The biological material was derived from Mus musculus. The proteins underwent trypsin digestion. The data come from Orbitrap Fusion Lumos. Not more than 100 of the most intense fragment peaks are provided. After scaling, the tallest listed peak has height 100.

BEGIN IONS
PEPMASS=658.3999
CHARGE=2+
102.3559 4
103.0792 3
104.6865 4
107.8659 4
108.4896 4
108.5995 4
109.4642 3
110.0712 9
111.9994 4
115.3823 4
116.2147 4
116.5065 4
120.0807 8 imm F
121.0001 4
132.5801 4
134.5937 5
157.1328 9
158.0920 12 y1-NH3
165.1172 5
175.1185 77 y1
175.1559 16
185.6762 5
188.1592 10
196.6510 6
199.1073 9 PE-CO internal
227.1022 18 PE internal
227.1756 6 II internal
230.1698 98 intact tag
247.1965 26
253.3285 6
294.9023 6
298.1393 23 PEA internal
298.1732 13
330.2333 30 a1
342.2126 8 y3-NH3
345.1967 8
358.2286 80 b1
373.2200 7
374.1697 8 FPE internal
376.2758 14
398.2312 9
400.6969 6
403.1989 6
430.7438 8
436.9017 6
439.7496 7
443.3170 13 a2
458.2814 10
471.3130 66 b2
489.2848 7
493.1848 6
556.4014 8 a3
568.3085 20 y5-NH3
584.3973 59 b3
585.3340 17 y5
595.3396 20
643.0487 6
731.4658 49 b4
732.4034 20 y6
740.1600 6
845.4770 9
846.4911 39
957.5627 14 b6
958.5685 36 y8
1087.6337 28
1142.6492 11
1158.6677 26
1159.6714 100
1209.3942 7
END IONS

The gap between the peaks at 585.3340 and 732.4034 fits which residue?
The spacing comes out at 147.0694. That corresponds to phenylalanine (F), residue mass 147.0684.

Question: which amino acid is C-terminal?
R (arginine).

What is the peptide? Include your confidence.
(tmt)-QIIFPEALR
Confidence: 99%

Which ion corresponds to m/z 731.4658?
m/z: 731.4658 | Ion: b4 | Description: the first 4 residues (QIIF), charge 1+